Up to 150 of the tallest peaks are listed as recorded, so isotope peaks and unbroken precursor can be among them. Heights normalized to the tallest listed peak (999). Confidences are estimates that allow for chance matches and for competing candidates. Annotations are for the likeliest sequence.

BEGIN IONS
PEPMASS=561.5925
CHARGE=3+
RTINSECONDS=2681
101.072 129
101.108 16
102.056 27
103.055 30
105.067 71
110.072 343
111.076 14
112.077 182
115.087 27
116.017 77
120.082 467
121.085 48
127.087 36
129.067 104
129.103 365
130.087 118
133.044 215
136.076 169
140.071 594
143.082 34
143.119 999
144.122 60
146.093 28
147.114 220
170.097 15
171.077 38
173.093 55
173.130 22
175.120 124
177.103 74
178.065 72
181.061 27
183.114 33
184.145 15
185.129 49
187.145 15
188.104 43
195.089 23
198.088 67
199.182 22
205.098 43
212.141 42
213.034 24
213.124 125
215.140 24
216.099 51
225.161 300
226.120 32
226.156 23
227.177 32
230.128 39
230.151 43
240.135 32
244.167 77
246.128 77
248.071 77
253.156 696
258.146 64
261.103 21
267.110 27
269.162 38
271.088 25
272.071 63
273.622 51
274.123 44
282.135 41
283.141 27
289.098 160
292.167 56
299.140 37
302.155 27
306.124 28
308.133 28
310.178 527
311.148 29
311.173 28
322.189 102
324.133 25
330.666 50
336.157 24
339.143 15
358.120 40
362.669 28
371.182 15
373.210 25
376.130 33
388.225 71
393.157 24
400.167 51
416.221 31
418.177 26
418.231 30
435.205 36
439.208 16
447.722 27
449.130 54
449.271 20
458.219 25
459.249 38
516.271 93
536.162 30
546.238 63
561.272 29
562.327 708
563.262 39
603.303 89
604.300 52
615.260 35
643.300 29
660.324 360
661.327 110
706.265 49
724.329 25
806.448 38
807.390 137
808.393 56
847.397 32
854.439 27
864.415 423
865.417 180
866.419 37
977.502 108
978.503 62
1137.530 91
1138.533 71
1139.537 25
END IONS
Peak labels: y1+ at 175.120, y2+ at 322.189, y3+ at 459.249, y3++ at 230.128, y4+ at 516.271, y5+ at 603.303, y5++ at 302.155, y6+ at 660.324, y6++ at 330.666, y7+ at 807.390, y8+ at 864.415, y9+ at 977.502, y10+ at 1137.530, b2+ at 258.146, b3+ at 418.177, b4+ at 546.238, b5+ at 706.265, y6-NH3+ at 643.300, b2-H2O+ at 240.135, b3-H2O+ at 400.167, a1+ at 143.119, a2+ at 230.151, int GSGH at 339.143, int SC[Carbamidomethyl]Q-H2O at 358.120, int SC[Carbamidomethyl]Q at 376.130, int C[Carbamidomethyl]QC[Carbamidomethyl] at 449.130, int SC[Carbamidomethyl]QC[Carbamidomethyl] at 536.162, imm. Q at 101.072, imm. H at 110.072, imm. F at 120.082, imm. C(cam) at 133.044, imm. H isotope at 111.076, imm. F isotope at 121.085, a1+ isotope at 144.122, y6+ isotope at 661.327, y7+ isotope at 808.393, y8+ isotope at 865.417, y8+ 2nd isotope at 866.419, y9+ isotope at 978.503, y10+ isotope at 1138.533, y10+ 2nd isotope at 1139.537
Candidate peptides:
1) [Carbamidomethyl]-LSC[Carbamidomethyl]QC[Carbamidomethyl]LGFGSGHFR: leaning, 70%
Neutral mass: 1681.756 Da

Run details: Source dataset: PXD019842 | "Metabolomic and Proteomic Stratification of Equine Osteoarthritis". Sampled organism(s): Equus caballus. Conditions of this sample: material: synovial fluid; extract: ProteoMiner depleted. Digestion enzyme: trypsin. MS used: Q Exactive.